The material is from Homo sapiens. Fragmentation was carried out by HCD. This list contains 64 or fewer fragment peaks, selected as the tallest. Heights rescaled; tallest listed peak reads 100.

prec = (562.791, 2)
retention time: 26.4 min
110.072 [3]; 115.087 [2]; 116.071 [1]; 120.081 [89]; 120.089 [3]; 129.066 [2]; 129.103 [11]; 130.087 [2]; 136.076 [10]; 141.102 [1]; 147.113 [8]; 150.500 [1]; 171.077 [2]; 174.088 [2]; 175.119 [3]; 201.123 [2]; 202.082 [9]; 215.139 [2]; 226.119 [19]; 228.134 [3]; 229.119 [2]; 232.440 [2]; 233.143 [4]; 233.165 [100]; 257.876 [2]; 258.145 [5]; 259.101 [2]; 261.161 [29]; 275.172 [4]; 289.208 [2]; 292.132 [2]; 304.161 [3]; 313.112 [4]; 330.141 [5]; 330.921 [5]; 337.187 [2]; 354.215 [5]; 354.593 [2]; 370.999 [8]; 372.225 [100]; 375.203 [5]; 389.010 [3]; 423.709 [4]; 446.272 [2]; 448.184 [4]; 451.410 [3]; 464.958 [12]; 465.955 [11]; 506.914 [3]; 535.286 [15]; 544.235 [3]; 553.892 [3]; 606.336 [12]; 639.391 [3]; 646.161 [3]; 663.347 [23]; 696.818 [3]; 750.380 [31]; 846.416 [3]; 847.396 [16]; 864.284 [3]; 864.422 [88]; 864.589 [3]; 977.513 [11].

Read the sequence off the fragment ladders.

From precursor m/z 562.791 and charge 2+, the neutral mass comes to 1123.567 Da.

y ladder from the C-terminus, baseline water + proton = 19.018:
y1 147.113: +128.095 = K
y2 275.172: +128.059 = Q
y3 372.225: +97.053 = P
y4 535.286: +163.061 = Y
y(n) 663.347: +128.061 = a gap, perhaps Q, or A + G
y(n) 750.380: +87.033 = S
y(n) 864.422: +114.042 = N
y(n) 977.513: +113.091 = L/I
Taking the last y ion from MH+ leaves 147.06 = F

From a start of one proton (1.007), the b ions read from the N-terminal end:
b2 261.161: +260.154 = a gap, perhaps F + L/I
b3 375.203: +114.042 = N

From these steps alone: FLNS<gap 128.061>YPQK. L is written for L/I.

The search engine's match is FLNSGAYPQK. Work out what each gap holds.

- GA: calculated 128.059, observed 128.061
Total: 1123.566 Da calculated, 1123.567 Da from the precursor.

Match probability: 0.99
Peak labels: [(120.081, "imm F"), (129.066, "int GA"), (129.103, "y_1-H2O"), (130.087, "y_1-NH3"), (136.076, "imm Y"), (147.113, "y_1"), (174.088, "int NS-CO"), (202.082, "int NS"), (226.119, "int PQ"), (228.134, "int LN"), (233.165, "a_2"), (258.145, "y_2-NH3"), (261.161, "b_2"), (275.172, "y_2"), (292.132, "int GAY"), (330.141, "int NSGA"), (354.215, "y_3-H2O"), (372.225, "y_3"), (375.203, "b_3"), (423.709, "y_8-H2O^2+"), (535.286, "y_4"), (663.347, "y_6"), (750.380, "y_7"), (846.416, "y_8-H2O"), (847.396, "y_8-NH3"), (864.422, "y_8"), (977.513, "y_9")]